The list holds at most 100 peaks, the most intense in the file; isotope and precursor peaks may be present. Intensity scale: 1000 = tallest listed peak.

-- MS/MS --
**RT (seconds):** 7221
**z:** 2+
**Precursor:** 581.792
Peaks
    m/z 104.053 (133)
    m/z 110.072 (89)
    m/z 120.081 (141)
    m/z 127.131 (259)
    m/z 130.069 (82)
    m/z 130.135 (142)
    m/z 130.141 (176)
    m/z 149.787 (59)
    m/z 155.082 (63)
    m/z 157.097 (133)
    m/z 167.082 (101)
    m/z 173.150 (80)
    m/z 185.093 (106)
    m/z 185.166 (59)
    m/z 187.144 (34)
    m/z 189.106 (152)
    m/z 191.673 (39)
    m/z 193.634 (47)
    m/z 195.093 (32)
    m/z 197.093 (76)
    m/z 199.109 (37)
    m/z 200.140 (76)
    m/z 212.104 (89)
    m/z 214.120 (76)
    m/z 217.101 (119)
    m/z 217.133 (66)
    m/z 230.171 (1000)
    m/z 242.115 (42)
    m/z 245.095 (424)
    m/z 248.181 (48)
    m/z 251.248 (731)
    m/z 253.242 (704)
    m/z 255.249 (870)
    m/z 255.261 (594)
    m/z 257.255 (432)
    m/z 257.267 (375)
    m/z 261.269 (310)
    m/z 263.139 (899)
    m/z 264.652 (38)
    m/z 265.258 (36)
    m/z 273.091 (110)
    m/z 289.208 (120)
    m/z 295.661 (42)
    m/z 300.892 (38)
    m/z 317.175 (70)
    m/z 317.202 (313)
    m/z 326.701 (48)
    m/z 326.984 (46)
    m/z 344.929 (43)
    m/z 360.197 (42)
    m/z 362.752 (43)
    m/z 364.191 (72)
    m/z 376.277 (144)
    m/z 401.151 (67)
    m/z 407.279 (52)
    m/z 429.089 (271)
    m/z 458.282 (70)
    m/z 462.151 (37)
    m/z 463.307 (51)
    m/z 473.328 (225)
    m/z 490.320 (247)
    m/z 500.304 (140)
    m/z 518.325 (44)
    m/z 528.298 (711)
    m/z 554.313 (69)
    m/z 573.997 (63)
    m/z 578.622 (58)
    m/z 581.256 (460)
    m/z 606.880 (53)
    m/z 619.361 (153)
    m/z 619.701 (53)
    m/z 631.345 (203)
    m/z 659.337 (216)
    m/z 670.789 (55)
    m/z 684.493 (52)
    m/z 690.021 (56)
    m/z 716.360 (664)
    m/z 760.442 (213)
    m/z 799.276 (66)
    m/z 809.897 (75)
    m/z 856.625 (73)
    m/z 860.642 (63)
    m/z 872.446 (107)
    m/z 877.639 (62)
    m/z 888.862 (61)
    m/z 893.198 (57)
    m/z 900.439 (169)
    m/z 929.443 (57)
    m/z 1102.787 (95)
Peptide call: [TMT6plex]-SPNMGPSPF, probability 0.95
Molecular formula: C49[13C]4H80N11[15N]O15S | Calculated mass: 1161.5691 Da | Backbone bonds with an ion: 5 of 8 | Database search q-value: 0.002 | From protein: Family with sequence similarity 120 member C (A0A3Q2CRZ1) | Position in protein: 350-358 | Species: Cyprinodon variegatus | Order taken from the database: P2-N3, P6-S7, P8-F9
Peak assignments: [(104.053, "imm(M)"), (120.081, "imm(F)"), (127.131, "tag reporter"), (130.135, "tag reporter"), (130.141, "tag reporter"), (230.171, "cleaved tag"), (242.115, "internal GPS"), (263.139, "y2+"), (289.208, "a1+"), (317.202, "b1+"), (500.304, "a3+"), (528.298, "b3+"), (631.345, "a4+"), (659.337, "b4+"), (716.360, "b5+"), (872.446, "a7+"), (900.439, "b7+")]

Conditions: The sample analysed here came from Cyprinodon variegatus. Protein digestion was performed with trypsin. Tandem mass spectra were obtained on LTQ Orbitrap Elite.